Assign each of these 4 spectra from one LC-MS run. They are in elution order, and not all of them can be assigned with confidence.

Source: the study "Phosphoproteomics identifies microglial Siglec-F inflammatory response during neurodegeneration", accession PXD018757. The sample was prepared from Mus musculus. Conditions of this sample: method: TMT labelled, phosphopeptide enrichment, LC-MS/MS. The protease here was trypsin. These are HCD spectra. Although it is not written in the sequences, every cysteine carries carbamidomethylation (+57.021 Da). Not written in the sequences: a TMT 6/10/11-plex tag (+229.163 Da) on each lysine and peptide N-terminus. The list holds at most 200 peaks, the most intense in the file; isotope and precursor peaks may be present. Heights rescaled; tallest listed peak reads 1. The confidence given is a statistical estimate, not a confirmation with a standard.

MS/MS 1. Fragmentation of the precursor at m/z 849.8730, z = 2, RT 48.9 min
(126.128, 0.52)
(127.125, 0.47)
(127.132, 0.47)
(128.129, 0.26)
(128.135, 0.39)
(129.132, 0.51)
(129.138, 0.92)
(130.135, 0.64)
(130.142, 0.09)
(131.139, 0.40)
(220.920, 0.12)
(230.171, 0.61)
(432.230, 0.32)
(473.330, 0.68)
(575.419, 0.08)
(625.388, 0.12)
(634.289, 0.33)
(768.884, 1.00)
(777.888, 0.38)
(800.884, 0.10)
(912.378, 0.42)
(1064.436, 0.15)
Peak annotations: 473.33 y2 +PK; 432.23 b2 +SD; 634.29 b4 +SD; 912.38 b6 +YD; 800.88 prec-H3PO4++; 230.17 tag ion; 126.13 reporter; 127.13 reporter; 127.13 reporter; 128.13 reporter; 128.14 reporter; 129.13 reporter; 129.14 reporter; 130.14 reporter; 130.14 reporter; 131.14 reporter
Rank 1: SDSDYDM[Oxidation]S[Phospho]PK, 0.90
Modifications: oxidation on M7 and phosphorylation on S8; Precursor error: +3.1 ppm; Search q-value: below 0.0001; Residues the ladder does not order: S1-D2, S3-D4, Y5-D6, M7-S8, P9-K10

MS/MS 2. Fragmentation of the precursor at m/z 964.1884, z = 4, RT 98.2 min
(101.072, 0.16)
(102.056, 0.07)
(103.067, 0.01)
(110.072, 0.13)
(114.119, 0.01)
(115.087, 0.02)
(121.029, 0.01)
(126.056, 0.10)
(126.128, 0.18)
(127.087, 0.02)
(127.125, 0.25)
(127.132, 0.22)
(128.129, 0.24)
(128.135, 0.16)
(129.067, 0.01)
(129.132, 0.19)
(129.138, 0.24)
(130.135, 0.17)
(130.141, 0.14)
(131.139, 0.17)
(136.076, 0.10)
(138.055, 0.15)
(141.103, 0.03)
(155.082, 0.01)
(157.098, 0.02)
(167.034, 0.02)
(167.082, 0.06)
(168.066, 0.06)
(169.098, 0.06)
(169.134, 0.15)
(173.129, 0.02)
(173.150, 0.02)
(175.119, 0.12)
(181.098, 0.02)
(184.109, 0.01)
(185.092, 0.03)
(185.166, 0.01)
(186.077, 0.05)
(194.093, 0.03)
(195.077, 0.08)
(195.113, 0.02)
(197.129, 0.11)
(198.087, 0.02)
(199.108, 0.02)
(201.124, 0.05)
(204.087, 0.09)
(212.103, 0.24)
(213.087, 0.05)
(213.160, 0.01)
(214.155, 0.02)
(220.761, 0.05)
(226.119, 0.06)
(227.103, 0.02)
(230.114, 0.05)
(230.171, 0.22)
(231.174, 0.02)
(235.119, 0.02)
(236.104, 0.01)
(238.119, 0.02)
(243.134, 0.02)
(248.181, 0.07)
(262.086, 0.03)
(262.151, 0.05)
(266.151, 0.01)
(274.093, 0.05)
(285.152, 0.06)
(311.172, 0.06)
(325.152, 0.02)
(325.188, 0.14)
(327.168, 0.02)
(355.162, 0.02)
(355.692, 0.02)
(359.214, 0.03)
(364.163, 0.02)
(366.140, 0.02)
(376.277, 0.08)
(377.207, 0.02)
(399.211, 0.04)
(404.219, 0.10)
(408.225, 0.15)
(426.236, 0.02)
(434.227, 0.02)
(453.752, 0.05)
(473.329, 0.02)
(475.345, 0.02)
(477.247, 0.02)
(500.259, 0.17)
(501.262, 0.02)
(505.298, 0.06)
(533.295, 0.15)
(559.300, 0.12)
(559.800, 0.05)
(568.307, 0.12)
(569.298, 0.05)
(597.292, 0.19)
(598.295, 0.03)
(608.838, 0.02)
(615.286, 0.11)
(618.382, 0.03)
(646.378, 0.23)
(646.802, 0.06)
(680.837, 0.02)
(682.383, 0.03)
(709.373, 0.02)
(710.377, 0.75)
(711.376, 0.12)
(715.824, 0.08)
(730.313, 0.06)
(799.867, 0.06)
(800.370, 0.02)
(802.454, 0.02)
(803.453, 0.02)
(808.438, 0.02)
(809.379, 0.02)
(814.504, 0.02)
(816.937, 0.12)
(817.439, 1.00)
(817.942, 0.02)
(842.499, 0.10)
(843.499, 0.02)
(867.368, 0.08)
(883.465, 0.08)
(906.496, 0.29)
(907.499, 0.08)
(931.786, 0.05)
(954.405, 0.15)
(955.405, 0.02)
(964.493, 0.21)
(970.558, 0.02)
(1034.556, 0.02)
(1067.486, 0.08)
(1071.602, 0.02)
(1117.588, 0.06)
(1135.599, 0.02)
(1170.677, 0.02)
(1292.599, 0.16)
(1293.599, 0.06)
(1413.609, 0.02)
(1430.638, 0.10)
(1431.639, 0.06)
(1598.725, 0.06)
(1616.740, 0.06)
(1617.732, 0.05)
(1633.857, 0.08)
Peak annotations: 175.12 y1 +R; 262.15 y2 +S; 399.21 y3 +H; 500.26 y4 +T; 615.29 y5 +D; 730.31 y6 +D; 867.37 y7 +H; 954.41 y8 +S; 1067.49 y9 +L; 1292.60 y11 +PQ; 646.80 y11++; 377.21 b1 +M[Oxidation]; 434.23 b2 +G; 597.29 b3 +Y; 710.38 b4 +L; 906.50 b6 +PV; 1034.56 b7 +Q; 1135.60 b8 +T; 1616.74 y15-H3PO4; 533.30 b3-CH4SO; 646.38 b4-CH4SO; 842.50 b6-CH4SO; 970.56 b7-CH4SO; 1071.60 b8-CH4SO; 1117.59 b8-H2O; 1170.68 b9-CH4SO; 569.30 a3; 682.38 a4; 325.19 internal-PVQ; 426.24 internal-PVQT; 101.07 imm(Q); 102.06 imm(E); 110.07 imm(H); 136.08 imm(Y); 230.17 tag ion; 126.13 reporter; 127.13 reporter; 127.13 reporter; 128.13 reporter; 128.14 reporter; 129.13 reporter; 129.14 reporter; 130.14 reporter; 130.14 reporter; 131.14 reporter; 231.17 tag ion isotope; 501.26 y4 isotope; 598.30 b3 isotope; 711.38 b4 isotope; 843.50 b6-CH4SO isotope; 907.50 b6 isotope; 955.41 y8 isotope; 1293.60 y11 isotope; 1617.73 y15-H3PO4 isotope
Rank 1: M[Oxidation]GYLPVQTVLEGDNM[Oxidation]ETPASS[Phospho]PQLSHDDTHSR, 0.80; alternatively M[Oxidation]GYLPVQTVLEGDNM[Oxidation]ETPAS[Phospho]SPQLSHDDTHSR, 0.10; alternatively M[Oxidation]GYLPVQTVLEGDNM[Oxidation]ET[Phospho]PASSPQLSHDDTHSR, 0.05
These differ only in where the modification sits.

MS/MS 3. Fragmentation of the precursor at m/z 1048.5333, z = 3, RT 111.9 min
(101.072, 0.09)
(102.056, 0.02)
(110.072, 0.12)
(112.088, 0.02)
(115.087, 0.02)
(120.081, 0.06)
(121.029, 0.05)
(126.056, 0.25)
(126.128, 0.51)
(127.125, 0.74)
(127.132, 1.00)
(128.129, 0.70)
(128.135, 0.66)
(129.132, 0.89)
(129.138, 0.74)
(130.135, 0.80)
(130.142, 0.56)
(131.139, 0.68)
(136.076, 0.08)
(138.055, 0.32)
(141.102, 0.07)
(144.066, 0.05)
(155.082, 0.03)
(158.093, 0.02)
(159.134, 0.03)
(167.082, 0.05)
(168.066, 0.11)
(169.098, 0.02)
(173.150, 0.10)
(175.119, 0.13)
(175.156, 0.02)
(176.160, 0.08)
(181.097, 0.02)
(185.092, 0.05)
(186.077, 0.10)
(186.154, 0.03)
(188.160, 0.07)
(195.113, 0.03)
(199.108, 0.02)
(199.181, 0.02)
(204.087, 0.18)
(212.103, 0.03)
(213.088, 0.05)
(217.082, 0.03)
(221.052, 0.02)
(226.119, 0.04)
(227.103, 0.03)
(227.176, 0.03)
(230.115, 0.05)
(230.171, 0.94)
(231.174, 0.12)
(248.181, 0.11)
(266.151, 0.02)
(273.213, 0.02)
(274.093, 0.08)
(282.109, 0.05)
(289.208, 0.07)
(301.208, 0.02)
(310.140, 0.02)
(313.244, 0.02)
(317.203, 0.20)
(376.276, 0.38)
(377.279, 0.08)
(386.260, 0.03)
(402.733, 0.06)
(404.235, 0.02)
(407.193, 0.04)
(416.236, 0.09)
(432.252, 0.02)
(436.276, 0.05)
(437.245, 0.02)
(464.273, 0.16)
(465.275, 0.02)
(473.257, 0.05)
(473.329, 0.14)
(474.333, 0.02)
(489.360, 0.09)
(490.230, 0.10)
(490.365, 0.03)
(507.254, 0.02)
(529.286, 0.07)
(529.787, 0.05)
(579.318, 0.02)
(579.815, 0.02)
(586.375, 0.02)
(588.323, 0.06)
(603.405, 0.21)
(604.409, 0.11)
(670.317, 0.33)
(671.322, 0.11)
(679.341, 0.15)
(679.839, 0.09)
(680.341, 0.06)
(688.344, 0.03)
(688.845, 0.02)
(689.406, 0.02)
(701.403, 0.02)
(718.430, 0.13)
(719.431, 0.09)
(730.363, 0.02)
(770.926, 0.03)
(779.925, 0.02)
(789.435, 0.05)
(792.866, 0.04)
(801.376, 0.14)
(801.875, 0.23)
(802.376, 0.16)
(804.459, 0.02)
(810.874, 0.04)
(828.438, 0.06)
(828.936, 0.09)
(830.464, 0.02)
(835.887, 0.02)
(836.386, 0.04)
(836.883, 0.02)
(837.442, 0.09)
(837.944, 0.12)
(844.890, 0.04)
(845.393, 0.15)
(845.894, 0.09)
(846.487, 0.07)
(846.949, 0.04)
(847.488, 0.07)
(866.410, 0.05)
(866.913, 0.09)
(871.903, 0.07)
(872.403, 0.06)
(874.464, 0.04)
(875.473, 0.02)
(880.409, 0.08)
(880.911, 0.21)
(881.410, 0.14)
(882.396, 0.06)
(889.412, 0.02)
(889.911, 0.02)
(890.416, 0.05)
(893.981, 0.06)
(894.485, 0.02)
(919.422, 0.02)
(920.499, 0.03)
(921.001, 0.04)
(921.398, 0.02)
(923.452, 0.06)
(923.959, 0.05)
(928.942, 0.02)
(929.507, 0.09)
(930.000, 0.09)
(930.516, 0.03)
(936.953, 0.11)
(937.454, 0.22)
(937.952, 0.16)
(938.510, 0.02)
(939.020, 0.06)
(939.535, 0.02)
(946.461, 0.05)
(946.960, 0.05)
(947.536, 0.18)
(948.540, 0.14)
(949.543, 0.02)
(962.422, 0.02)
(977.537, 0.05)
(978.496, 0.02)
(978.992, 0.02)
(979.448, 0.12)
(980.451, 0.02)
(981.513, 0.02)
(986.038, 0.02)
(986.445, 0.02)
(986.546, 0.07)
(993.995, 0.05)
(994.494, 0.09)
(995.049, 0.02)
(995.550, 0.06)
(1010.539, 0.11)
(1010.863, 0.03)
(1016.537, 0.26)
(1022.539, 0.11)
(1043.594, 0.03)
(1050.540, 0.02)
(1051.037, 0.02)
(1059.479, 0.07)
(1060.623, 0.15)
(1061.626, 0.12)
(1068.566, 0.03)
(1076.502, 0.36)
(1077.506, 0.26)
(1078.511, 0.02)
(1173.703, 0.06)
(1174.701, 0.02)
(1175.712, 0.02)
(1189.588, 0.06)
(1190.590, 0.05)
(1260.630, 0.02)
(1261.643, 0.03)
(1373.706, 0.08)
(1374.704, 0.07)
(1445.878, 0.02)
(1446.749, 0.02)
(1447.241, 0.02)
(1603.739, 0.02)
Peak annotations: 376.28 y1 +K; 489.36 y2 +L; 603.41 y3 +N; 718.43 y4 +D; 846.49 y5 +Q; 947.54 y6 +T; 1060.62 y7 +L; 1173.70 y8 +I; 317.20 b1 +S; 464.27 b2 +F; 804.46 b5 +PSR; 402.73 b5++; 586.38 y3-NH3; 701.40 y4-NH3; 1043.59 y7-NH3; 874.46 b6-NH3; 437.25 b6-H2O++; 529.29 b8-H3PO4++; 679.34 b11-H3PO4++; 801.38 b13-H3PO4++; 844.89 b14-H3PO4++; 880.41 b15-H3PO4++; 936.95 b16-H3PO4++; 289.21 a1; 436.28 a2; 101.07 imm(Q); 102.06 imm(E); 112.09 imm(R-NH3); 120.08 imm(F); 230.17 tag ion; 126.13 reporter; 127.13 reporter; 127.13 reporter; 128.13 reporter; 128.14 reporter; 129.13 reporter; 129.14 reporter; 130.14 reporter; 130.14 reporter; 131.14 reporter; 231.17 tag ion isotope; 377.28 y1 isotope; 465.28 b2 isotope; 490.37 y2 isotope; 529.79 b8-H3PO4++ isotope; 604.41 y3 isotope; 679.84 b11-H3PO4++ isotope; 680.34 b11-H3PO4++ 2nd isotope; 719.43 y4 isotope; 801.88 b13-H3PO4++ isotope; 802.38 b13-H3PO4++ 2nd isotope; 847.49 y5 isotope; 875.47 b6-NH3 isotope; 937.45 b16-H3PO4++ isotope; 937.95 b16-H3PO4++ 2nd isotope; 948.54 y6 isotope; 949.54 y6 2nd isotope; 1061.63 y7 isotope; 1174.70 y8 isotope; 1175.71 y8 2nd isotope
Rank 1: SFPSRSPS[Phospho]QGDEDSALILTQDNLK, 0.75; alternatively SFPSRS[Phospho]PSQGDEDSALILTQDNLK, 0.20
These differ only in where the modification sits.

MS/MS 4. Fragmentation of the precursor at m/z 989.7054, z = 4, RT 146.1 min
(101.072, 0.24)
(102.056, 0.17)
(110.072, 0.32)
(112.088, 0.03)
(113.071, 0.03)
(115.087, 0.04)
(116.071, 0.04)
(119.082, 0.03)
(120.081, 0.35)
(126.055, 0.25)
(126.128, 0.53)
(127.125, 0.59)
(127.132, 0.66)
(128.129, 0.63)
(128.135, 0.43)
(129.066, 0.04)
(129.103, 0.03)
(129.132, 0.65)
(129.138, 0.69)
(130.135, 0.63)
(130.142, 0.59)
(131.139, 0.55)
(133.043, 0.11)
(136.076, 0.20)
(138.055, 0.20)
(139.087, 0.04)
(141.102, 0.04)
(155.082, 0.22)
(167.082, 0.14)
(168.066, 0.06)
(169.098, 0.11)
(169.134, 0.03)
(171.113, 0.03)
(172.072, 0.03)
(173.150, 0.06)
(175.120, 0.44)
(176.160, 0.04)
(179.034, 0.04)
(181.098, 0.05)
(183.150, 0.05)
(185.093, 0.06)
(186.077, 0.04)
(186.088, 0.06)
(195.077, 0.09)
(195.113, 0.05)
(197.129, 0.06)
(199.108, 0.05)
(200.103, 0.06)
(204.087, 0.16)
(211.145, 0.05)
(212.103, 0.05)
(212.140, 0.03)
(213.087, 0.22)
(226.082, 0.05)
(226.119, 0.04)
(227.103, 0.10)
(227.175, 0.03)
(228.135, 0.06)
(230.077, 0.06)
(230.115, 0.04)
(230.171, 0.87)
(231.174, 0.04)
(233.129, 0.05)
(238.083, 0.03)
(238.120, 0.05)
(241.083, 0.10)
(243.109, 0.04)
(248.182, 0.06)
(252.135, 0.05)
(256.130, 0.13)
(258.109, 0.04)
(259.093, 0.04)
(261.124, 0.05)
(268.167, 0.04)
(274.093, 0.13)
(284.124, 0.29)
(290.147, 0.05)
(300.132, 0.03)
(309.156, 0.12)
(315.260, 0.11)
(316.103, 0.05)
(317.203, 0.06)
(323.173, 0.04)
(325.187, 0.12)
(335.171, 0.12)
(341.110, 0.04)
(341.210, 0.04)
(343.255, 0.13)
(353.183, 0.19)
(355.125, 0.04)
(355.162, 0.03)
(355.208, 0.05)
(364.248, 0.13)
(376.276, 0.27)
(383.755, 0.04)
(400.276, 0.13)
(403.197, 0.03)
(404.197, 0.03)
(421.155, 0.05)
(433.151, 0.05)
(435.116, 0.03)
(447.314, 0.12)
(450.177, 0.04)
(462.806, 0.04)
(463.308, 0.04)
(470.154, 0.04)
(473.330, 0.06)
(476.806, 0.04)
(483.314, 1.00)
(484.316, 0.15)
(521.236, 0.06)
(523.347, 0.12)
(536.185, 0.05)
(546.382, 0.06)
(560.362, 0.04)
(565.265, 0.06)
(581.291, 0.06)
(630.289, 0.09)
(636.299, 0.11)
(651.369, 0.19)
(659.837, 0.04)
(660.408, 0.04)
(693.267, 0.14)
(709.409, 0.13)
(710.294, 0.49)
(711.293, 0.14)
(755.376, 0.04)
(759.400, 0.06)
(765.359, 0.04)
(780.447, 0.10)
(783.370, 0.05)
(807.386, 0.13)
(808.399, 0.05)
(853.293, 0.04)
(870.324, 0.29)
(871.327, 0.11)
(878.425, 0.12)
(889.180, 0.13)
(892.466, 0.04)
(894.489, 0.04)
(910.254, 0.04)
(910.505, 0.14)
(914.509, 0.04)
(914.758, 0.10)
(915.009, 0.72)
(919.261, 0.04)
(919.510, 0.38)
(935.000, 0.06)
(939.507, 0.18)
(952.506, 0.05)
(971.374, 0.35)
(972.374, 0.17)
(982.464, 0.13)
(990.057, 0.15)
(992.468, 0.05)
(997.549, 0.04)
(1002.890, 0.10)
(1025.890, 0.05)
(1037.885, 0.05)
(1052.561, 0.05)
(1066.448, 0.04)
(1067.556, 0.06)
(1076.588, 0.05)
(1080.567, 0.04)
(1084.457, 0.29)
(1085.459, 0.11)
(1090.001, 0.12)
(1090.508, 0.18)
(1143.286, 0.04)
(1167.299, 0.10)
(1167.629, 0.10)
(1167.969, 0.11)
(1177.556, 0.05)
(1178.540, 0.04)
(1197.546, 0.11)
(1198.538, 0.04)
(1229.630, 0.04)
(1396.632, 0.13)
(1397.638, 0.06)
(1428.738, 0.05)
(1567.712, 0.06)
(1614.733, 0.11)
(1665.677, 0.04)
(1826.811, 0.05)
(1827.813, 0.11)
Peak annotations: 175.12 y1 +R; 290.15 y2 +D; 450.18 y3 +C; 710.29 y5 +PY; 870.32 y6 +C; 971.37 y7 +T; 1084.46 y8 +L; 1197.55 y9 +L; 1396.63 y11 +AQ; 1614.73 y13 +AF; 1826.81 y15 +PD; 1090.00 y19++; 343.26 b1 +L; 400.28 b2 +G; 581.29 b3 +T[Phospho]; 807.39 b5 +PE; 878.43 b6 +A; 992.47 b7 +N; 1177.56 b9 +GQ; 433.15 y3-NH3; 693.27 y5-NH3; 853.29 y6-NH3; 1066.45 y8-H2O; 483.31 b3-H3PO4; 709.41 b5-H3PO4; 780.45 b6-H3PO4; 894.49 b7-H3PO4; 315.26 a1; 238.12 internal-PGT-H2O; 243.11 internal-ANG; 252.14 internal-PPG; 256.13 internal-PGT; 284.12 internal-PDA; 300.13 internal-NGQ; 353.18 internal-PPGT; 421.16 internal-CPY; 536.19 internal-PYCD; 565.27 internal-PPGTPD; 630.29 internal-PDAFAQ; 101.07 imm(Q); 102.06 imm(E); 112.09 imm(R-NH3); 120.08 imm(F); 133.04 imm(C(cam)); 136.08 imm(Y); 230.17 tag ion; 126.13 reporter; 127.13 reporter; 127.13 reporter; 128.13 reporter; 128.14 reporter; 129.13 reporter; 129.14 reporter; 130.14 reporter; 130.14 reporter; 131.14 reporter; 231.17 tag ion isotope; 484.32 b3-H3PO4 isotope; 711.29 y5 isotope; 871.33 y6 isotope; 972.37 y7 isotope; 1085.46 y8 isotope; 1090.51 y19++ isotope; 1397.64 y11 isotope
Rank 1: LGT[Phospho]PEANGQEENDLPPGTPDAFAQLLTCPYCDR, 0.99
Modifications: phosphorylation on T3; Precursor error: +7.1 ppm; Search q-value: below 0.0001; Residues the ladder does not order: P4-E5, G8-Q9, E10-L14, P15-T18, P19-D20, A21-F22, A23-Q24, P29-Y30